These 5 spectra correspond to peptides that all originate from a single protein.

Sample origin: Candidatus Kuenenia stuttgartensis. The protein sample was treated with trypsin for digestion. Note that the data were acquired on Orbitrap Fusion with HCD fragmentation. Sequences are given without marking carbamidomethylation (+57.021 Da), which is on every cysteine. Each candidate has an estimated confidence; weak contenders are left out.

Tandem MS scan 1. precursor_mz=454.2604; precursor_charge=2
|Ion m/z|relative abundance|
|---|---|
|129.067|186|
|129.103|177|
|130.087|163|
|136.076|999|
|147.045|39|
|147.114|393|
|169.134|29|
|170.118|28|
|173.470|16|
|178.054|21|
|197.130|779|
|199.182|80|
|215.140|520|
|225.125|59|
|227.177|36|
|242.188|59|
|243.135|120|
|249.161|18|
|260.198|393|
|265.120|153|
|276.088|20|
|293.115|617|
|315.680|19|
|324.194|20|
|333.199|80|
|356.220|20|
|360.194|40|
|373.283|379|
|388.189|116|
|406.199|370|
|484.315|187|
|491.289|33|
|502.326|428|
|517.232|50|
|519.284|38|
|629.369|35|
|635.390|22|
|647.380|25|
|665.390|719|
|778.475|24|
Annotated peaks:
y1-H2O+	129.103
y1-NH3+	130.087
Imm-Y	136.076
y1+	147.114
LL-CO internal	199.182
a2+	215.140
b2-H2O+	225.125
LL internal	227.177
y2-H2O+	242.188
b2+	243.135
y2+	260.198
YE-CO internal	265.120
YE internal	293.115
y5-H2O++	324.194
y5++	333.199
ELL internal	356.220
y3+	373.283
b3-H2O+	388.189
b3+	406.199
y4-H2O+	484.315
y4+	502.326
b4-H2O+	517.232
IYEL internal	519.284
y5-H2O+	647.380
y5+	665.390
y6+	778.475
First choice: EIYELLK
Confidence: 0.99

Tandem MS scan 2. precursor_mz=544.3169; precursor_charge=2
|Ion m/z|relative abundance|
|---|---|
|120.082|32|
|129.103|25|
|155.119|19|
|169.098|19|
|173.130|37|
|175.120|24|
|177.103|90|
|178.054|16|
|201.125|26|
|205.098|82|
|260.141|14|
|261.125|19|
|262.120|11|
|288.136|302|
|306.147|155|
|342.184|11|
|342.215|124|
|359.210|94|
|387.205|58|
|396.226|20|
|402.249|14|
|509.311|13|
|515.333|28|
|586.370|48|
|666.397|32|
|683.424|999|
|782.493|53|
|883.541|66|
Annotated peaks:
Imm-F	120.082
PA internal	169.098
TV-CO internal	173.130
y1+	175.120
a2+	177.103
TV internal	201.125
b2+	205.098
b3-H2O+	288.136
b3+	306.147
y6++	342.215
b4-H2O+	387.205
PAIN internal	396.226
y3+	402.249
PAINI internal	509.311
y4+	515.333
y5+	586.370
y6-NH3+	666.397
y6+	683.424
y7+	782.493
y8+	883.541
First choice: GFTVPAINIR
Confidence: 0.99

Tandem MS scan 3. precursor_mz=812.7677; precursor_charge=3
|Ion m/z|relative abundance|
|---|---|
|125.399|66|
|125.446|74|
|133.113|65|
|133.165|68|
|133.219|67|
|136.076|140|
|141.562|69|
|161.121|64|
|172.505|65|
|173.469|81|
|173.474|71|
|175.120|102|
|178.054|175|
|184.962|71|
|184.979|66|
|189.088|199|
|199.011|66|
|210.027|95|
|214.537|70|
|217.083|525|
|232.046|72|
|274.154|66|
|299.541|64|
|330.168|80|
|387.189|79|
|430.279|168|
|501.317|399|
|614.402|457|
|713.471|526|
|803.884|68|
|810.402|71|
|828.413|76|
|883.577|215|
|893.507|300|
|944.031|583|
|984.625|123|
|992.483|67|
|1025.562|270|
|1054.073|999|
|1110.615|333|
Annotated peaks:
Imm-Y	136.076
y1+	175.120
a2+	189.088
b2+	217.083
b3+	330.168
b4+	387.189
y4+	430.279
y5+	501.317
y6+	614.402
y7+	713.471
b15-H2O++	803.884
y9+	883.577
y17++	893.507
y18++	944.031
y10+	984.625
b9+	992.483
y19++	1025.562
y20++	1054.073
y21++	1110.615
First choice: SEIGYTGQRPAEYTAVVLAAAIR
Confidence: 0.99

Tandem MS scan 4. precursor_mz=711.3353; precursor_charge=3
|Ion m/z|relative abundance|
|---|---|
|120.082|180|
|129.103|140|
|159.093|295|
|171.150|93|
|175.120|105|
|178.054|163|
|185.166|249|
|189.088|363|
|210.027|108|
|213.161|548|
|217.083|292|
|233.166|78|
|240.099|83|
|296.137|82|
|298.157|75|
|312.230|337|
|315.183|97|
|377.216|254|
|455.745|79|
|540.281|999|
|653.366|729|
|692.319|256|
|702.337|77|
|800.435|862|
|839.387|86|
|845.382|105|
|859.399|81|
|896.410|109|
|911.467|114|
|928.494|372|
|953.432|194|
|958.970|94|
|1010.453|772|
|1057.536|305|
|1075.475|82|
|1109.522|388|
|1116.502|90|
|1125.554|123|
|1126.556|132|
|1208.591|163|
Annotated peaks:
Imm-F	120.082
Imm-W	159.093
y1+	175.120
a2+	189.088
b2+	217.083
WK internal	315.183
y3+	377.216
y7-H2O++	455.745
y4+	540.281
y5+	653.366
y6+	800.435
b7+	845.382
y7-NH3+	911.467
y7+	928.494
y8+	1057.536
b9+	1075.475
First choice: SEWKEGQTEEQFIYTTR
Confidence: 0.99

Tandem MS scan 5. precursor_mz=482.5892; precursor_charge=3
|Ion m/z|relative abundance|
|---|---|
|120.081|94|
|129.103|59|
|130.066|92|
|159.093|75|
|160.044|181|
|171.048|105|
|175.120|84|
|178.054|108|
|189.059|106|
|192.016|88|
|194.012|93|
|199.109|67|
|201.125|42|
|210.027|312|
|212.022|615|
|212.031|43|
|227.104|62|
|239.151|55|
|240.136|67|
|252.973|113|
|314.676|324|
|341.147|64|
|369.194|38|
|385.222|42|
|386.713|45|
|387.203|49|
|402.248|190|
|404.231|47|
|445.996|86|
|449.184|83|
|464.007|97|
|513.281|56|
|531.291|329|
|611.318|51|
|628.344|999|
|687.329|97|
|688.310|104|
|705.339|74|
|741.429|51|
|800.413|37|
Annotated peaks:
Imm-F	120.081
Imm-W	159.093
y1+	175.120
PE-CO internal	199.109
PE internal	227.104
b2-H2O+	239.151
b2-NH3+	240.136
y5++	314.676
PEN internal	341.147
y3-NH3+	385.222
b3-NH3+	387.203
y3+	402.248
b3+	404.231
FWD internal	449.184
y4-H2O+	513.281
y4+	531.291
y5-NH3+	611.318
y5+	628.344
b5-H2O+	687.329
b5-NH3+	688.310
b5+	705.339
y6+	741.429
b6-H2O+	800.413
First choice: QKFWDLPENIR
Confidence: 0.99

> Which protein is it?
Putative fructose-biphosphate aldolase (fba, Q1PYR9, Kuenenia stuttgartiensis).

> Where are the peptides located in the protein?
GFTVPAINIR (89-98), SEIGYTGQRPAEYTAVVLAAAIR (127-149), EIYELLK (373-379), SEWKEGQTEEQFIYTTR (384-400), QKFWDLPENIR (409-419).

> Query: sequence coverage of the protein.
Sequence coverage is 15% (68 of 462 residues).